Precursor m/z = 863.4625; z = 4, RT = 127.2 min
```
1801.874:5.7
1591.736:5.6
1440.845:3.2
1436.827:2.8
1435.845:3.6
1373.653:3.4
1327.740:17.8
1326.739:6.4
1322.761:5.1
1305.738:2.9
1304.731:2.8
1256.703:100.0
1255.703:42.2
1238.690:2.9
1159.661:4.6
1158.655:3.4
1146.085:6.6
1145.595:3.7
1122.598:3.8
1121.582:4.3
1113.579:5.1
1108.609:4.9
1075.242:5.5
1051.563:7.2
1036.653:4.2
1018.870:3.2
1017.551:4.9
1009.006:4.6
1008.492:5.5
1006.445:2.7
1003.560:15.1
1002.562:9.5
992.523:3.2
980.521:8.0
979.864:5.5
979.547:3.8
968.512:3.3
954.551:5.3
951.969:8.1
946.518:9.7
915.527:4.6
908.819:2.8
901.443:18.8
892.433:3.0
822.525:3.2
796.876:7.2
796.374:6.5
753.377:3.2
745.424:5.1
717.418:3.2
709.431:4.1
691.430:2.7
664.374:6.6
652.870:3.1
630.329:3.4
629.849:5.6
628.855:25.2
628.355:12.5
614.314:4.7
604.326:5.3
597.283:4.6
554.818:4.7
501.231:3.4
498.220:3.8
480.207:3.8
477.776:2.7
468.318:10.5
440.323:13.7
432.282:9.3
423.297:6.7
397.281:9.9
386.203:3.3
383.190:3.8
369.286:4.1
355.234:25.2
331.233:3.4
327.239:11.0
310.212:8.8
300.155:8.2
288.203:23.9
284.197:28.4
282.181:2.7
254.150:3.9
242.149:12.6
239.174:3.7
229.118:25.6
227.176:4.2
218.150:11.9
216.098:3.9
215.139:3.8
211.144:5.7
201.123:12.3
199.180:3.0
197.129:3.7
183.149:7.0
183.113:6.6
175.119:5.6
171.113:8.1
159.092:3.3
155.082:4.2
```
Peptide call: LDATNVIARPALSIITPISMDHEQFLGDTLAK [99%]
Mods: none; Molecular formula: C153H252N40O48S; Monoisotopic mass: 3449.8228 Da; Precursor mass error: -0.6 ppm; Intensity explained: 31%; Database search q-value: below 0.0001; Organism: Ruegeria pomeroyi; Neutral mass: 3449.821 Da
Peak annotations:
| m/z | ion |
|---|---|
| 201.123 | a2 |
| 218.150 | y2 |
| 229.118 | b2 |
| 282.181 | internal-PAL |
| 284.197 | internal-VIA |
| 300.155 | b3 |
| 331.233 | y3 |
| 383.190 | b4-H2O |
| 386.203 | internal-ATNV |
| 432.282 | y4 |
| 477.776 | b9++ |
| 498.220 | b5-NH3 |
| 597.283 | b6-NH3 |
| 604.326 | y6 |
| 614.314 | b6 |
| 652.870 | b13-H2O++ |
| 717.418 | y7 |
| 796.374 | y14++ |
| 796.876 | y14++ isotope |
| 892.433 | y16-H2O++ |
| 901.443 | y16++ |
| 908.819 | y25+++ |
| 946.518 | y26+++ |
| 951.969 | y17++ |
| 954.551 | b9 |
| 979.547 | y27+++ |
| 992.523 | y9 |
| 1008.492 | y18++ |
| 1017.551 | y28+++ |
| 1121.582 | y10 |
| 1304.731 | b13-H2O |
| 1305.738 | b13-NH3 |
| 1322.761 | b13 |
| 1373.653 | y12 |
| 1435.845 | b14 |
| 1591.736 | y14 |
| 1801.874 | y16 |

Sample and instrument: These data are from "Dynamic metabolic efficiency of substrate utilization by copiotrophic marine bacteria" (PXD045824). Species listed for the study: Alteromonas macleodii and Ruegeria pomeroyi DSS-3. Peptides were generated by digestion with trypsin. These spectra were measured on Orbitrap Fusion.